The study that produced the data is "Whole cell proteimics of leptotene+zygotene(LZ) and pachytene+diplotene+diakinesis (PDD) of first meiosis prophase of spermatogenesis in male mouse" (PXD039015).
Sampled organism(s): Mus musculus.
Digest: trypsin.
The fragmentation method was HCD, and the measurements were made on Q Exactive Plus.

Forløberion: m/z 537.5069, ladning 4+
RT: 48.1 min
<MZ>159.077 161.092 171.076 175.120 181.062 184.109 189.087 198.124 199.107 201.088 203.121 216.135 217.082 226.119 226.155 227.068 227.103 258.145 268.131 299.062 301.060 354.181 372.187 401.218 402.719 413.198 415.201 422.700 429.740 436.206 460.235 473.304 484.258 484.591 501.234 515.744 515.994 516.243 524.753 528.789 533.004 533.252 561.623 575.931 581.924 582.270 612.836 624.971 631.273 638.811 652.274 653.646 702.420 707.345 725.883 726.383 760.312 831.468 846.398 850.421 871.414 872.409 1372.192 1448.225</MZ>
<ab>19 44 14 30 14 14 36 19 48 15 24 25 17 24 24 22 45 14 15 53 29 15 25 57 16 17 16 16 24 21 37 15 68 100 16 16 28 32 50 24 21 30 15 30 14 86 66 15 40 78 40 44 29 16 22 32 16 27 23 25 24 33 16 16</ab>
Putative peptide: STSKENSHLDEDRTEAATR
How sure: almost certain
Alternative assignments: -
Formula: C84H139N29O37
Calculated monoisotopic mass: 2145.9887 Da
Precursor error: +4.6 ppm
Intensity explained: 38%
Backbone bonds with an ion: 10 of 18
From protein: Serine-protein kinase ATM (Atm, Q62388)
Order not fixed by the main ion series: S1-T2, S3-K4, N6-S7, R13-T18
Explained peaks: 582.270: y10^2 | 638.811: y11^2 | 401.218: y4-NH3 | 524.753: y9^2 | 161.092: a2 | 653.646: y17^3 | 460.235: y8^2 | 189.087: b2 | 872.409: y15^2 | 516.243: y9-NH3^2 | 175.120: y1 | 533.252: b5 | 372.187: internal-KEN | 436.206: b8^2 | 533.004: precursor-H2O^4 | 707.345: y12^2 | 515.744: y9-H2O^2 | 402.719: y7^2 | 354.181: internal-KEN-H2O | 171.076: b2-H2O | 581.924: y15^3